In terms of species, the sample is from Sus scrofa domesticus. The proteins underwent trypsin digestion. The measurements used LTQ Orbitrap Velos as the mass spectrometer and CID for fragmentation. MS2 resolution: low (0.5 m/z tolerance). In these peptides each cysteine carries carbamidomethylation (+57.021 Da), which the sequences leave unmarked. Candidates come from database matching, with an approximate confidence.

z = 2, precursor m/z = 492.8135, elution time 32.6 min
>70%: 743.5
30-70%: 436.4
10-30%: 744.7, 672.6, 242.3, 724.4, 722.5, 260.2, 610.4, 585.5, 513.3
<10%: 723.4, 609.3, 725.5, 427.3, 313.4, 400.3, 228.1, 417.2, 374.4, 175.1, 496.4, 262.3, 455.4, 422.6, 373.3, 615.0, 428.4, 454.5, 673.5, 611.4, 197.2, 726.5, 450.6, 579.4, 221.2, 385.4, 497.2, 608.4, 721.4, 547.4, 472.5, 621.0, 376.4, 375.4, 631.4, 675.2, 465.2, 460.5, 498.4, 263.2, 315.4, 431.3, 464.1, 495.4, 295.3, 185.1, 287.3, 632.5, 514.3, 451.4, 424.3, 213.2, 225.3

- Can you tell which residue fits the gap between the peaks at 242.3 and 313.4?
  The interval measures 71.1 and matches alanine (A), residue mass 71.0.

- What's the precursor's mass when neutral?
  983.612 Da = 2 × (m/z − 1.00728).

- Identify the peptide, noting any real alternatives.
  1. IKASLPSIR [99%]

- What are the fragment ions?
  175.1: y1, 472.5: y4, 585.5: y5, 672.6: y6, 743.5: y7, 436.4: y8 2+, 242.3: b2, 313.4: b3, 400.3: b4, 513.3: b5, 610.4: b6, 225.3: b2-NH3, 295.3: b3-H2O, 495.4: b5-H2O, 496.4: b5-NH3, 514.3: b5 isotope, 611.4: b6 isotope, 673.5: y6 isotope, 744.7: y7 isotope

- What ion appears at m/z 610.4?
  Identity of m/z 610.4: b6 - the first 6 residues (IKASLP), charge 1+.

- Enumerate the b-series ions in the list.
  b2, b3, b4, b5 and b6.

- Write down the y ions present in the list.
  y1, y4, y5, y6, y7 and y8.